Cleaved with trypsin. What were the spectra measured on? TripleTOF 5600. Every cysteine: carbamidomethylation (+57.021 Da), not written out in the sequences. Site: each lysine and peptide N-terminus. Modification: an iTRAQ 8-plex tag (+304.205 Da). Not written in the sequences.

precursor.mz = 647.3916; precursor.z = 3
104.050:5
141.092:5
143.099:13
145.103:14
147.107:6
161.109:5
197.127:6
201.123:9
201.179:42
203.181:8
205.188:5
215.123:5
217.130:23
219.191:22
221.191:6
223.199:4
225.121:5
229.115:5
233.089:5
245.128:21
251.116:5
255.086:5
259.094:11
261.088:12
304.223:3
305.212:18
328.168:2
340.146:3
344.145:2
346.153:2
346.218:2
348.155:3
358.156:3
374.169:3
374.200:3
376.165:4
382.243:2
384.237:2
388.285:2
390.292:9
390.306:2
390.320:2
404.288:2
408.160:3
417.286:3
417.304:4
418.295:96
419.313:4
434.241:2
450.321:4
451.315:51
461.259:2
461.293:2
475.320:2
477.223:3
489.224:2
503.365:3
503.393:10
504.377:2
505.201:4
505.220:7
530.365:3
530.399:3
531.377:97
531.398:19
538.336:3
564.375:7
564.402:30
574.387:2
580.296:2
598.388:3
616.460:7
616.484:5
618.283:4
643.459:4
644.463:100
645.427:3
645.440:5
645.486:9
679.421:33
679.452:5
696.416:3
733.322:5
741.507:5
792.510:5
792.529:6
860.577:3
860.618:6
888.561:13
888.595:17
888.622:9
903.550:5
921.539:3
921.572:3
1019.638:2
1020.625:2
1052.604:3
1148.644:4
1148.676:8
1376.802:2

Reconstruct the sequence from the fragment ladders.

Precursor m/z 647.3916, charge 3+, neutral mass 1939.153 Da.

y ladder, starting at 19.018 for water plus a proton, read from the C-terminus:
y1 451.315: +432.297 = K(+304.21)
y2 564.402: +113.087 = L/I
y3 679.421: +115.019 = D
y4 792.510: +113.089 = L/I
y5 921.572: +129.062 = E
y6 1052.604: +131.032 = M
Mass difference, last y ion to MH+: 887.56 = an open gap

Beginning at a proton (1.007), read the b ions from the N-terminus:
b1 418.295: +417.288 = L/I with the terminal +304.21
b2 531.377: +113.082 = L/I
b3 644.463: +113.086 = L/I
b4 741.507: +97.044 = P
b5 888.595: +147.088 = F
b6 1019.638: +131.043 = M
b7 1148.676: +129.038 = E
b9 1376.802: +228.126 = a gap, perhaps D + L/I, or E + V
Last b ion to MH+ minus water: 545.35 = an open gap

Peptide match LILPFMELDIK; calc. mass 1939.168 Da. Telling L from I takes more than these masses.

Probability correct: 99%
Explained peaks:
mz,ion
451.315,y1
564.402,y2
679.421,y3
792.510,y4
921.572,y5
1052.604,y6
418.295,b1
531.377,b2
644.463,b3
741.507,b4
888.595,b5
1019.638,b6
1148.676,b7
1376.802,b9
903.550,y5-H2O
390.306,a1
503.393,a2
616.460,a3
245.128,int. PF
261.088,int. ME
376.165,int. PFM
408.160,int. FME
733.322,int. PFMELD
305.212,cleaved tag